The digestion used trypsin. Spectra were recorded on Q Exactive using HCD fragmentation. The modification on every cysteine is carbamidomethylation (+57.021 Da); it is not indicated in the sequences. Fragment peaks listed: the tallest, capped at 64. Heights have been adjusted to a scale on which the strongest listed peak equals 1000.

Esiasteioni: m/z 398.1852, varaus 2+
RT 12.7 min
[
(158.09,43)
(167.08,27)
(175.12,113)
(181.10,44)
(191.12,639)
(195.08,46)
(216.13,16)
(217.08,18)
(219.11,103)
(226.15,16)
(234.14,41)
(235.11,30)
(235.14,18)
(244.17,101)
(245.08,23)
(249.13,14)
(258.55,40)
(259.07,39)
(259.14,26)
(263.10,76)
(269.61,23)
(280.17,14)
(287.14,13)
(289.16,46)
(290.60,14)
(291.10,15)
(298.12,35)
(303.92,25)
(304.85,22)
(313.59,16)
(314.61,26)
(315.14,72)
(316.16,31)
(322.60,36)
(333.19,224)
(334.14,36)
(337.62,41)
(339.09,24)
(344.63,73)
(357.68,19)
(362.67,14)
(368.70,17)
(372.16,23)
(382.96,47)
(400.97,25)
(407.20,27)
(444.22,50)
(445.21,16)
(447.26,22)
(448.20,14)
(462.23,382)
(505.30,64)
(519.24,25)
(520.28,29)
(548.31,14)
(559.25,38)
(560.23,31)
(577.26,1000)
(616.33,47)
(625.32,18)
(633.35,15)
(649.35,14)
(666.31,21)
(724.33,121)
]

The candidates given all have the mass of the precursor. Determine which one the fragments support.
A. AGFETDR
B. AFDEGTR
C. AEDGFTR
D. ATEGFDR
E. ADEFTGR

B, which is AFDEGTR. Matches among the b and y ions: 3 for A, 8 for B, 3 for C, 3 for D and 4 for E.

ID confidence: 0.99
Marked peaks: 577.26 -> y5, 191.12 -> a2, 462.23 -> y4, 333.19 -> y3, 724.33 -> y6, 175.12 -> y1, 219.11 -> b2, 263.10 -> internal-FD, 444.22 -> y4-H2O, 158.09 -> y1-NH3, 559.25 -> y5-H2O, 334.14 -> b3, 560.23 -> y5-NH3, 316.16 -> y3-NH3, 235.11 -> internal-FD-CO, 259.14 -> y2-NH3, 245.08 -> internal-DE, 217.08 -> internal-DE-CO, 362.67 -> y6++